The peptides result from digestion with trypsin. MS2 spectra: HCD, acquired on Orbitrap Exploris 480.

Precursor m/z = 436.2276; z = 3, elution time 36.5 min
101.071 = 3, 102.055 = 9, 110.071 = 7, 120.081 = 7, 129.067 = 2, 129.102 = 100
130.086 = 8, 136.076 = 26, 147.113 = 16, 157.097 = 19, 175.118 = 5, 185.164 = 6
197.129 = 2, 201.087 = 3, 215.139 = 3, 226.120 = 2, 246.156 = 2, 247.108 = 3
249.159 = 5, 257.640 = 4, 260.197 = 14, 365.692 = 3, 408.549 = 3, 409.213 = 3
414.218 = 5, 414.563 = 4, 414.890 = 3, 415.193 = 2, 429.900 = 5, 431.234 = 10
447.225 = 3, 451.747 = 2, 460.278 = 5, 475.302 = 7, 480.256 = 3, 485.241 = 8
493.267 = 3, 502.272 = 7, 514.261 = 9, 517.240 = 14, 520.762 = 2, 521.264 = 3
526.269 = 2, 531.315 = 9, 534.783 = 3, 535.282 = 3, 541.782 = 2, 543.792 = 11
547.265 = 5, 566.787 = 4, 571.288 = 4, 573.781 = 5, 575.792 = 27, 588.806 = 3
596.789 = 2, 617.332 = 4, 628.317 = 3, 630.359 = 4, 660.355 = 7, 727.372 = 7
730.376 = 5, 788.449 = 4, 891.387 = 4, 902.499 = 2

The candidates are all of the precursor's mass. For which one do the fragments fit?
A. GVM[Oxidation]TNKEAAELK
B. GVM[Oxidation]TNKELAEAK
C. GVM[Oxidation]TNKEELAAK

Option: A; peptide: GVM[Oxidation]TNKEAAELK.

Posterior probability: 0.99
Fragment ions:
- imm. E, 102.055
- a2, 129.102
- y1-17, 130.086
- y1, 147.113
- b2, 157.097
- int(EA), 201.087
- int(VM[Oxidation]), 247.108
- y2, 260.197
- b8-18^2, 415.193
- y8^2, 451.747
- y4, 460.278
- y9-18^2, 493.267
- y9^2, 502.272
- y5, 531.315
- y10-64^2, 543.792
- y10-18^2, 566.787
- y10^2, 575.792
- y6, 660.355
- y7, 788.449
- y8, 902.499